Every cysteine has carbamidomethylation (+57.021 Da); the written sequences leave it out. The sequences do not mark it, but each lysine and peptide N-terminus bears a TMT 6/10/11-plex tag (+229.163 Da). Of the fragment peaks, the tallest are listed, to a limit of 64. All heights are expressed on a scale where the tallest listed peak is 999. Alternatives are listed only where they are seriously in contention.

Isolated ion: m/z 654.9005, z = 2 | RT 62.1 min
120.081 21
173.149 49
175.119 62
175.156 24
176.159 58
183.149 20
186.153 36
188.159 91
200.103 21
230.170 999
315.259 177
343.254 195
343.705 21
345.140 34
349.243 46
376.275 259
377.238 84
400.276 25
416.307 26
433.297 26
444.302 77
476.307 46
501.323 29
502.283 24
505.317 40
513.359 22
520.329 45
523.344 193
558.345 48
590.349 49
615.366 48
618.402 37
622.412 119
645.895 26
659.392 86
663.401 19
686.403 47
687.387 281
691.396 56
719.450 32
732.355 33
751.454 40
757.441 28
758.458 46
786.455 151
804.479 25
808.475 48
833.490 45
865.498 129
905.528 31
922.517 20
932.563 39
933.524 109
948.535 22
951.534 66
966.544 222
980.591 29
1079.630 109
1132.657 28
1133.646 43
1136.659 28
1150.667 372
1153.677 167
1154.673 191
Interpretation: LTGGEVFK
Confidence in the match: firm
Not ruled out: none found
Mods: only the fixed ones
Chemical formula: C55[13C]8H103N11[15N]2O16
Precursor error: +0.7 ppm
Intensity explained: 60%
Bond coverage: 7 of 7
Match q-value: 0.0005
Measured neutral mass: 1307.786 Da
Fragment ions:
m/z 120.081: Imm-F
m/z 230.170: intact tag
m/z 315.259: a1
m/z 343.254: b1
m/z 345.140: int TGGE
m/z 376.275: y1
m/z 416.307: a2
m/z 444.302: b2
m/z 501.323: b3
m/z 523.344: y2
m/z 558.345: b4
m/z 622.412: y3
m/z 645.895: parent-18^2
m/z 659.392: a5
m/z 687.387: b5
m/z 751.454: y4
m/z 758.458: a6
m/z 786.455: b6
m/z 808.475: y5
m/z 865.498: y6
m/z 905.528: a7
m/z 933.524: b7
m/z 948.535: y7-18
m/z 966.544: y7

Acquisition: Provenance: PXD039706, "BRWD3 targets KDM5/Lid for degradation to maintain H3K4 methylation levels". The analysed material came from Drosophila melanogaster. Sample conditions: material: embryos; time: 18-24 h after egg laying; extract: anti-HA immunoprecipitation; mixed conditions: BRWD3-HA IP and Oregon-R control IP, 3 replicates each. Enzyme: trypsin. Spectra from Orbitrap Fusion, fragmentation method HCD.